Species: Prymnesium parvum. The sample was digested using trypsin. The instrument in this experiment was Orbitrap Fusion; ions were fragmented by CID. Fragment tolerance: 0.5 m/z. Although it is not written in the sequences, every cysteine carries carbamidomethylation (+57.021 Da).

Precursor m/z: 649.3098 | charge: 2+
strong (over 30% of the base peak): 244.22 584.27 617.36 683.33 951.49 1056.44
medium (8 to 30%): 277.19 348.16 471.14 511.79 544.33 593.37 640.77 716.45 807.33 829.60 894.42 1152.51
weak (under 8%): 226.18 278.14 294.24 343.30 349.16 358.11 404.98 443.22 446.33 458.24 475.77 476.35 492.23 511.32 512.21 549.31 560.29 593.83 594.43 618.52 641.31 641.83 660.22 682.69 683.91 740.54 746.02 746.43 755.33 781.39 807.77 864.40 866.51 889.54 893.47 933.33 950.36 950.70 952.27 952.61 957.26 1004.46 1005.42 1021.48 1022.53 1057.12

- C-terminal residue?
  Lysine, written K.

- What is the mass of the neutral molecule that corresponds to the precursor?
  Neutral mass: 1296.605 Da; formula: (m/z − 1.00728) × 2.

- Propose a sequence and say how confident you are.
  (+42.01)-AYAGSFDHLFK
P(correct): 0.99
Next best: -

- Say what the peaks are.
  277.19 is b2 or y2-NH3, 294.24 is y2, 348.16 is b3, 475.77 is y8^2, 492.23 is b5, 511.32 is y9^2, 544.33 is y4, 641.31 is y5-H2O, 893.47 is y7, 1021.48 is y9